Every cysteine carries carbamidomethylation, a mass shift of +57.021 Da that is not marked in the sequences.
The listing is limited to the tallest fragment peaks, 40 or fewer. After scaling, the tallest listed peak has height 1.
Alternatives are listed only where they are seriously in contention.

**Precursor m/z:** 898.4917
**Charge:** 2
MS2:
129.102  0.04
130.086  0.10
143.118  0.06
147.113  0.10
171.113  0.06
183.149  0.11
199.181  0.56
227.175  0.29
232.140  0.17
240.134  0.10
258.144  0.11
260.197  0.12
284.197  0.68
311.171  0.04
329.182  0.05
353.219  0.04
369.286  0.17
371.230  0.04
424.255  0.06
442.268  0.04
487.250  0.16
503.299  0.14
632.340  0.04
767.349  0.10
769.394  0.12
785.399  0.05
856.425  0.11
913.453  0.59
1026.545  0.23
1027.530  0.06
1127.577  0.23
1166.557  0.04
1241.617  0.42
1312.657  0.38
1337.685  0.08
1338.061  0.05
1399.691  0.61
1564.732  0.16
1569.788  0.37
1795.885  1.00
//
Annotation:
  129.10 y1-H2O
  130.09 y1-NH3
  143.12 IG-CO internal
  147.11 y1
  171.11 IG internal
  199.18 a2
  227.18 b2
  240.13 GLS-H2O internal
  258.14 GLS internal
  260.20 y2
  284.20 b3
  311.17 NTL-H2O internal
  329.18 NTL internal
  371.23 IGLS internal
  503.30 y4
  632.34 y5
  769.39 y6
  785.40 y15^2
  856.43 y7
  913.45 y8
  1026.55 y9
  1127.58 y10
  1241.62 y11
  1312.66 y12
  1399.69 y13
  1569.79 y15
Ranked matches:
#1 LIGLSANTLGSHEGWIK, confident, 99%
Monoisotopic mass: 1794.9628 Da | Share of listed intensity explained: 72% | Bond coverage: 14 of 16 | Precursor neutral mass: 1794.969 Da

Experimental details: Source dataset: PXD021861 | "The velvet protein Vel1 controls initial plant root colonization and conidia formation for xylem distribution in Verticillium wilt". Biological source: Verticillium dahliae JR2. Digestion of the proteins employed trypsin. Spectrometer: Q Exactive HF. Charge deconvolution was applied to those fragments whose charge was readable.